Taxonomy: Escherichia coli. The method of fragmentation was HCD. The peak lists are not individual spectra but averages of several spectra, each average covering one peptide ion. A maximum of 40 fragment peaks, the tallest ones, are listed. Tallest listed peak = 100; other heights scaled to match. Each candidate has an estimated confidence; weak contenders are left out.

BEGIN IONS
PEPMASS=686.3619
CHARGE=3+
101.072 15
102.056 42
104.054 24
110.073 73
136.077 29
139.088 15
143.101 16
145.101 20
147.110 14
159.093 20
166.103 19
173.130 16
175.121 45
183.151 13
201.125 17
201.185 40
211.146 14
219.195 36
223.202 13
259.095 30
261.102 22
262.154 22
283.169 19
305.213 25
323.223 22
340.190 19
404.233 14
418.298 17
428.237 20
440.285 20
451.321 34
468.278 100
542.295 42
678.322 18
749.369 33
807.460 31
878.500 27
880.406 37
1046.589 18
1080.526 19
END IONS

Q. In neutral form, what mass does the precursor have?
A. The m/z less the proton mass (1.00728), all multiplied by 3, is 2056.064 Da.

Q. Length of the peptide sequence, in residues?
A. Number of residues: 15.

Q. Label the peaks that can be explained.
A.
175.12: y1 +R
678.32: y5
749.37: y6 +A
880.41: y7 +M
1080.53: y9 +SI
468.28: b1 +[+304.2054]-Y
807.46: b4 +PLE
878.50: b5 +A
1046.59: b7-H2O
440.29: a1
340.19: internal-PLE
102.06: imm E
104.05: imm M
136.08: imm Y
305.21: whole tag

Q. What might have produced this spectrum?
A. {"[+304.2054]-YPLEAVSIMATIC[+57.0215]ER": "99%"}

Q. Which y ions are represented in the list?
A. y1, y5, y6, y7 and y9.

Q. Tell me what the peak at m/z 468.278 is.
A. The ion b1 gives the peak at m/z 468.278; it corresponds to the first residue (Y), charge 1+.

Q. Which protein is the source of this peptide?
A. Pyruvate kinase I (pykF, P0AD61), residues 320 to 334.

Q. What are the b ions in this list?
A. b1, b4 and b5.